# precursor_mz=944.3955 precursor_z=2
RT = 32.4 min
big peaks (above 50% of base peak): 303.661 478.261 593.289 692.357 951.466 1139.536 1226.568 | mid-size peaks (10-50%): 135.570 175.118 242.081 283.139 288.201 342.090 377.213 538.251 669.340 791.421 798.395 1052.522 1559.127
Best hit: EDDSSQSSTC(+57.02)VVDTTTR
Match probability: 99%
Formula: C71H118N22O36S | Calculated mass: 1886.7800 Da | Error: -1.9 ppm | Share of listed intensity explained: 63% | Bonds covered: 10 of 16 | Protein match: Transmembrane protein 201 (TMEM201, Q5SNT2) | Measured neutral mass: 1886.776 Da
Identified fragments: 175.118 y1; 342.090 b3-H2O; 377.213 y3; 478.261 y4; 593.289 y5; 692.357 y6; 791.421 y7; 951.466 y8; 1052.522 y9; 1139.536 y10; 1226.568 y11

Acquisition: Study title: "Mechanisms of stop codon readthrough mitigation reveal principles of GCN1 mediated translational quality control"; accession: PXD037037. Species in the dataset: Caenorhabditis elegans and Homo sapiens. Cleaved with trypsin. The instrument was Q Exactive HF, and the fragmentation method was HCD.